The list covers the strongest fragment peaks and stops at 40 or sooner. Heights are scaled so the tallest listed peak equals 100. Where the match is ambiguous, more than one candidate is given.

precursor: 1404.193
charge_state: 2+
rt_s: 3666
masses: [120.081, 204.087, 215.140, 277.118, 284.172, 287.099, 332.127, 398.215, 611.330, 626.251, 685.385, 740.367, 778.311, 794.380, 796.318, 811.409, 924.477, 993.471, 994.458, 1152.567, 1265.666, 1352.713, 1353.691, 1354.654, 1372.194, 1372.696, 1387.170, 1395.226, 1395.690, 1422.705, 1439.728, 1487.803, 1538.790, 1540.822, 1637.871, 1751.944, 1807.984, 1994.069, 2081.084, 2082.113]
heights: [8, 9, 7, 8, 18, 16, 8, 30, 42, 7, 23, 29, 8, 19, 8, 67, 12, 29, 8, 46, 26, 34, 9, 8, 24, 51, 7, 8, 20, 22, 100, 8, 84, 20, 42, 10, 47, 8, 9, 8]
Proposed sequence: FETTM[+15.9949]TSWGLVVSSINNIAENVNHK
Conf.: 0.99
Lower-ranked matches: -
Explained intensity: 80%; From protein: Cobalamin binding intrinsic factor (CBLIF, P27352); Position in protein: 359-383; Protein's organism: Homo sapiens; Observed mass: 2806.371 Da
Annotated peaks: y(13) at 1439.728; y(14) at 1538.790; y(7) at 811.409; p-CH4SO^2 isotope at 1372.696; y(17) at 1807.984; y(10) at 1152.567; y(15) at 1637.871; y(5) at 611.330; y(12) at 1352.713; y(3) at 398.215; y(6) at 740.367; y(11) at 1265.666; p-CH4SO^2 at 1372.194; y(13)-NH3 at 1422.705; p-NH3^2 at 1395.690; y(7)-NH3 at 794.380; y(2) at 284.172; y(8) at 924.477; y(19) at 2081.084; b(7)-H2O at 796.318; b(2) at 277.118; y(18) at 1994.069; immonium F at 120.081; b(5) at 626.251

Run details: The material is from Homo sapiens. Digest: trypsin. Fragment ions were generated by HCD.